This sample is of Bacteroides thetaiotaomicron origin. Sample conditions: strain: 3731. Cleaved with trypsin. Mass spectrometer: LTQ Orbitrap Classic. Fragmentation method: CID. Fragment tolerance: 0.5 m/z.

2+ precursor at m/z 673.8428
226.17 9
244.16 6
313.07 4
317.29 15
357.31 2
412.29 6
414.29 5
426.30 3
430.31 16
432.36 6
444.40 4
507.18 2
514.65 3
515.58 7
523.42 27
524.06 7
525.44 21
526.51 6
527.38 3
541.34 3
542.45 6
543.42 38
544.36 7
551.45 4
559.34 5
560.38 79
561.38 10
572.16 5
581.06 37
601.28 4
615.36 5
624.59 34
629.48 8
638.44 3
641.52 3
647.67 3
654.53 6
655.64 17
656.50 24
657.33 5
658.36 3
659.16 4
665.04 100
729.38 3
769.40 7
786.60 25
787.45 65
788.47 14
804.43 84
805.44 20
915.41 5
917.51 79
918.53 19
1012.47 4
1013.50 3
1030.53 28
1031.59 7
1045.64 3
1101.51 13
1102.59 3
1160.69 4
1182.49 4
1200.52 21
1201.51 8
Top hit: VSDKIEDGADAVK (high)
Calculated monoisotopic mass: 1345.6725 Da; Mass error: -1.1 ppm; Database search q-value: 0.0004; Order not fixed by the main ion series: E6-D7, G8-A9
Ions assigned:
- y3, 317.29
- y4, 432.36
- y6, 560.38
- y8, 804.43
- y9, 917.51
- y10, 1045.64
- y10++, 523.42
- y11, 1160.69
- y11++, 581.06
- y12++, 624.59
- b4, 430.31
- b5, 543.42
- b7, 787.45
- b9, 915.41
- b10, 1030.53
- b11, 1101.51
- b12, 1200.52
- y4-H2O, 414.29
- b4-H2O, 412.29
- b5-H2O, 525.44
- b6-H2O, 654.53
- b7-H2O, 769.40
- b10-H2O, 1012.47
- parent-H2O++, 665.04
- b5-H2O iso1, 526.51
- b5 iso1, 544.36
- y6 iso1, 561.38
- b7 iso1, 788.47
- y8 iso1, 805.44
- y9 iso1, 918.53
- b10 iso1, 1031.59
- b11 iso1, 1102.59
- b12 iso1, 1201.51